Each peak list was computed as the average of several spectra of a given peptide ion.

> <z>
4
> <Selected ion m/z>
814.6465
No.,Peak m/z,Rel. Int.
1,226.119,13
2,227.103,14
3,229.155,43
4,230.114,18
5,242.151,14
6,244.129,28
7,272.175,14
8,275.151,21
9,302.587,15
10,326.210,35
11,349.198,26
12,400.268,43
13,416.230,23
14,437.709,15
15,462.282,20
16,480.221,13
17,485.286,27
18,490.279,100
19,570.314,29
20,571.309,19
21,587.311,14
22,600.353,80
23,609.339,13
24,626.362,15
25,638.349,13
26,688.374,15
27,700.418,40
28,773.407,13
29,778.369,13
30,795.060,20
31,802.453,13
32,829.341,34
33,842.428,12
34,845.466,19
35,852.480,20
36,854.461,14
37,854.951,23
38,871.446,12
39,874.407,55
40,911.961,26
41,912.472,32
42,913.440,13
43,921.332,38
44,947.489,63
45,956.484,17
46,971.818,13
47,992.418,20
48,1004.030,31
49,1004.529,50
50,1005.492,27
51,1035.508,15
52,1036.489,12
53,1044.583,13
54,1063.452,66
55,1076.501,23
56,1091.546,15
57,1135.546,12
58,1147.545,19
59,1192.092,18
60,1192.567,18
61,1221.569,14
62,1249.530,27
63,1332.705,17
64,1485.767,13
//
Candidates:
- Q[-17.0265]RPDAYDYAWLADALDRLHKPEEAAAMR | highly likely, 90%
Elemental formula: C144H215N41O44S | Share of listed intensity explained: 30% | Species: Escherichia coli
Marked peaks: 437.709 y8²⁺; 480.221 b4; 829.341 b7; 854.461 y15²⁺; 854.951 y15²⁺ M+1; 874.407 y8; 911.961 y16²⁺; 912.472 y16²⁺ M+1; 947.489 y17²⁺; 992.418 b8; 1004.030 y18²⁺; 1004.529 y18²⁺ M+1; 1063.452 b9; 1249.530 b10

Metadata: Species: Escherichia coli. Note that fragmentation was by HCD.